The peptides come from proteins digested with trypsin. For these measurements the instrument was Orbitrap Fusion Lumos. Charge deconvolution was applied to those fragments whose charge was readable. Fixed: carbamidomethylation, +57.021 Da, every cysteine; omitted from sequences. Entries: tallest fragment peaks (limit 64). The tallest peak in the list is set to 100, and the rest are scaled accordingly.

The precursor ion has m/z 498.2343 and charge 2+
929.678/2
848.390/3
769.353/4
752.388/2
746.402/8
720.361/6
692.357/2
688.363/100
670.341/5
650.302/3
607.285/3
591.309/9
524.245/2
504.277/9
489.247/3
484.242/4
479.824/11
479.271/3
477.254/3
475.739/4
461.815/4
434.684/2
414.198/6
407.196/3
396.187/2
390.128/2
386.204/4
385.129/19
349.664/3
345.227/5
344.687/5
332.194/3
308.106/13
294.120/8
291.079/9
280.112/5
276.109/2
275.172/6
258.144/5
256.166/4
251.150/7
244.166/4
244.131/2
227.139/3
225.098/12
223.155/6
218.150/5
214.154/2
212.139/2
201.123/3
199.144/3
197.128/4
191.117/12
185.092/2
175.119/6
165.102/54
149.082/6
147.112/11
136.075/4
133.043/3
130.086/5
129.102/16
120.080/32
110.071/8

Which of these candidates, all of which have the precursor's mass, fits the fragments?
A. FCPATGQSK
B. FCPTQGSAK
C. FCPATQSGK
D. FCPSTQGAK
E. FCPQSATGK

Choice D, FCPSTQGAK.

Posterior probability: 0.99
Marked peaks:
mz,ion
147.112,y1
218.150,y2
275.172,y3
504.277,y5
591.309,y6
688.363,y7
344.687,y7++
848.390,y8
308.106,b2
129.102,y1-H2O
130.086,y1-NH3
201.123,y2-NH3
258.144,y3-NH3
386.204,y4-NH3
244.131,y5-NH3++
280.112,a2
185.092,PS internal
414.198,PSTQ internal
120.080,immonium F
133.043,immonium C(cam)